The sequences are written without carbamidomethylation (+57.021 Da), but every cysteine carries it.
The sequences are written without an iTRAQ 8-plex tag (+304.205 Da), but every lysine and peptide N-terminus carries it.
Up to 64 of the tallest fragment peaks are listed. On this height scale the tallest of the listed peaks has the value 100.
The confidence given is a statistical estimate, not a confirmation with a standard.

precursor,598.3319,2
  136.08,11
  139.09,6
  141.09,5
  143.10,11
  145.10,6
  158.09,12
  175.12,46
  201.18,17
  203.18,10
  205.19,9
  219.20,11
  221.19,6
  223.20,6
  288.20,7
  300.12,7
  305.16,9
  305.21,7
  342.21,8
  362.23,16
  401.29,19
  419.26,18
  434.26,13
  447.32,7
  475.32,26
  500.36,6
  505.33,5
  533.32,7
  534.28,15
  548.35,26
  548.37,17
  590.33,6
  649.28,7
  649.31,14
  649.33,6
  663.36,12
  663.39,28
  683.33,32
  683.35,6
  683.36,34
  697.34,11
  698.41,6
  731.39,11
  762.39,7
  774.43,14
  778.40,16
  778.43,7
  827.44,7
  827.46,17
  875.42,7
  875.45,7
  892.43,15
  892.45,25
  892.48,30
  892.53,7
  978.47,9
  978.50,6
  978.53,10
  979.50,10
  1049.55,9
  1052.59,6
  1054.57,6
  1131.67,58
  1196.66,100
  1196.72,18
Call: EVM(+15.99)DLLR
Posterior probability: 90%
PTMs: oxidation on M3
Formula: C44[13C]7H90N13[15N]O16S
Calculated monoisotopic mass: 1194.6585 Da
Mass error: -7.7 ppm
Bonds covered: 5 of 6
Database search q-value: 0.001
Protein: Laminin subunit gamma 1 (LAMC1, A0ABI7WDT1)
Protein positions: 1047-1053
Precursor neutral mass: 1194.649 Da
Stretches of unproven order: M3-D4
Matched peaks:
175.12 → y1
288.20 → y2
401.29 → y3
434.26 → b1
533.32 → b2
158.09 → y1-NH3
731.39 → b4-CH4SO
505.33 → a2

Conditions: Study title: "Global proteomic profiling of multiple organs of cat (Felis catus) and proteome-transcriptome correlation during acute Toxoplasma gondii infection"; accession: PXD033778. The sample was prepared from Felis catus. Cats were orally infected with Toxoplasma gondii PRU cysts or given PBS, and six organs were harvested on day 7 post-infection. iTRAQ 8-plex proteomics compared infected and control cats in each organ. The sample: time: 7 days post-infection. Proteolysis was carried out with trypsin. Source instrument: TripleTOF 5600.